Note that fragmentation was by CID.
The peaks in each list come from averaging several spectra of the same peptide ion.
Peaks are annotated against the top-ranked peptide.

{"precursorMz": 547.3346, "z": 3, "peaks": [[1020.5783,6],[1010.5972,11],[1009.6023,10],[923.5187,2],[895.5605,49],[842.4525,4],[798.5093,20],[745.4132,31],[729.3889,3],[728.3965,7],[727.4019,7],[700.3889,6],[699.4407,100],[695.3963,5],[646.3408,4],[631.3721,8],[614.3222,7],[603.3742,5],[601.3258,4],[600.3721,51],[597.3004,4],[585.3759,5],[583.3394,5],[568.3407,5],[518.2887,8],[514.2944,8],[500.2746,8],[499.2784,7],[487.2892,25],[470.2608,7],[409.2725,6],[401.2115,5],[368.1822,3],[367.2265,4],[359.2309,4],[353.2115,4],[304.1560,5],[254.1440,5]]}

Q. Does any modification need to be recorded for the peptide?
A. Modifications to report: none.

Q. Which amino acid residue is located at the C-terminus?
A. Arginine (R).

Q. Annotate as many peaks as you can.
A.
y6 699.4407
y5 600.3721
y8 895.5605
b7 745.4132
y4 487.2892
y7 798.5093
y9 M+1 1010.5972
y9 1009.6023
b6 631.3721
b5 518.2887
b5-H2O 500.2746
y4-NH3 470.2608
b7-NH3 728.3965
b7-H2O 727.4019
PVVL internal 409.2725
b3 304.1560
a6 603.3742
y5-NH3 583.3394
y3 359.2309
b8 842.4525
b7-NH3 M+1 729.3889
b9-H2O 923.5187

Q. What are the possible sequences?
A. VFGLTINPVVLQAIR 99%

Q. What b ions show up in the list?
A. b3, b5, b6, b7 and b8.

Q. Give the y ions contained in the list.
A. y3, y4, y5, y6, y7, y8 and y9.